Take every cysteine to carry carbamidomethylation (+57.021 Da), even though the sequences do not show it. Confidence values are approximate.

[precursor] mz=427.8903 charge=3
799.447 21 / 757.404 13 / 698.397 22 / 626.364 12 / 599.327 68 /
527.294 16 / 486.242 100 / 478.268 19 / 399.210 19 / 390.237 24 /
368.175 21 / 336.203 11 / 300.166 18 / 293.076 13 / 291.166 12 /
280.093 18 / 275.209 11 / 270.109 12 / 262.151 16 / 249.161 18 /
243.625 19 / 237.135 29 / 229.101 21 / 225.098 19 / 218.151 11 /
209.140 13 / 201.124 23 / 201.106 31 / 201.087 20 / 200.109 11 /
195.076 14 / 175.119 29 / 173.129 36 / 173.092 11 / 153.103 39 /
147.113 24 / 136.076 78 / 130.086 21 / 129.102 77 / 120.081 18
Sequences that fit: {"NPDGVTVISHSR": "99%"}
Molecular formula: C53H88N18O19
Calculated mass: 1280.6473 Da
Mass error: +1.4 ppm
Share of listed intensity explained: 37%
Cleavages seen: 8 of 11
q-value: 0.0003
Precursor neutral mass: 1280.649 Da
Order not fixed by the main ion series: N1-D3, G4-V5
What each peak is: 486.242 = y4, 599.327 = y5, 175.119 = y1, 698.397 = y6, 799.447 = y7, 399.210 = y3, 243.625 = y4 2+, 478.268 = y9 2+, 300.166 = y5 2+, 262.151 = y2, 195.076 = b2-NH3, 270.109 = internal-PDG, 200.109 = y3 2+

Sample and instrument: The digesting enzyme was trypsin. MS instrument: Q Exactive | fragmentation: HCD.